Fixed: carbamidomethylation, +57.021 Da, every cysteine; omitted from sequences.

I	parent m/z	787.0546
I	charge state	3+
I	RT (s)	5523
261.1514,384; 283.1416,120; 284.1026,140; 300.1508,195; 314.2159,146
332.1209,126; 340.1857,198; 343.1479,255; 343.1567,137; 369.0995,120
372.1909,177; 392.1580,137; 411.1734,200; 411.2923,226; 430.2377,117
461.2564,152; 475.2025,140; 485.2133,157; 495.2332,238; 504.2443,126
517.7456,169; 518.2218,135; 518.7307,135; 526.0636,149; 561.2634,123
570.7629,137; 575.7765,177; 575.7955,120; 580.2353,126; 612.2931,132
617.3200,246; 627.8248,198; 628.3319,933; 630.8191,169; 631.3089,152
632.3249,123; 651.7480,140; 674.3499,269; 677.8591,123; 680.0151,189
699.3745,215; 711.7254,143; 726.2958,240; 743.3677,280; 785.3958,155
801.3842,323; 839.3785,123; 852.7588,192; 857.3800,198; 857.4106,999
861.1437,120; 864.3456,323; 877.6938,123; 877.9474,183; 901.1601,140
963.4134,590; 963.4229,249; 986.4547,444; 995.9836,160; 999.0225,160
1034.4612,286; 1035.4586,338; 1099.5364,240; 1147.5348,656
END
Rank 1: AAAMEGADFVALILEGGDPNGVNK (confidence 90%)
Modifications: none | Theoretical neutral mass: 2358.1526 Da | Mass error: -4.5 ppm | Bonds covered: 10 of 23 | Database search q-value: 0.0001 | Precursor neutral mass: 2358.142 Da | Order not fixed by the main ion series: A1-F9, P19-V22, N23-K24
Explained peaks: 261.1514 y2 | 628.3319 y6 | 743.3677 y7 | 372.1909 y7(2+) | 857.4106 y9 | 986.4547 y10 | 1099.5364 y11 | 864.3456 b9 | 963.4229 b10 | 1034.4612 b11 | 1147.5348 b12 | 485.2133 y10-17(2+) | 1035.4586 b11 isotope

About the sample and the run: The digestion used trypsin.